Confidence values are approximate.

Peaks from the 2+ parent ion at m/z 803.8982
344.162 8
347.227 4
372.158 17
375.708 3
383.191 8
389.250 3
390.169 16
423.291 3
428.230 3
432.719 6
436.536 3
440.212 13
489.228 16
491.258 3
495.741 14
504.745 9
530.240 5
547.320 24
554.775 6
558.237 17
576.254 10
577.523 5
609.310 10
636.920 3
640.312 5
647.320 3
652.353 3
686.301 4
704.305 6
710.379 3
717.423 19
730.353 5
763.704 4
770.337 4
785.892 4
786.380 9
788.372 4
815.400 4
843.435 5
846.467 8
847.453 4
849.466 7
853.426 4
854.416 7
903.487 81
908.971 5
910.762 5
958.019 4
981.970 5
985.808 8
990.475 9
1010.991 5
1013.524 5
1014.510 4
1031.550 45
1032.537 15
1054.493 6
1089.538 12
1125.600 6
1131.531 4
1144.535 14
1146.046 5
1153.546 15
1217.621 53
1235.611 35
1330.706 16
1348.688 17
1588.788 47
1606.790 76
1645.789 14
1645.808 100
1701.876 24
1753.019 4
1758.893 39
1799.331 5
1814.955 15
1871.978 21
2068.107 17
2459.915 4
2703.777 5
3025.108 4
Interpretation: EM[Oxidation]IWQGEGLGTLTR (50%); else EM[Oxidation]IWQGEGIGTLTR (50%)
Mass alone cannot separate the I and L versions.
Neutral mass: 1605.782 Da
Annotation (best match):
372.158 → b3-H2O
389.250 → y3
390.169 → b3
428.230 → internal-IWQ
547.320 → y5
558.237 → b4-H2O
576.254 → b4
609.310 → y11^2
686.301 → b5-H2O
704.305 → b5
717.423 → y7
846.467 → y8
903.487 → y9
1013.524 → y10-H2O
1014.510 → y10-NH3
1031.550 → y10
1217.621 → y11
1330.706 → y12
1606.790 → p

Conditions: The material is from Flavobacterium johnsoniae. Protein cleavage by trypsin. Source instrument: Q Exactive Plus. Fragments with a clear isotope pattern were recalculated as singly charged ions.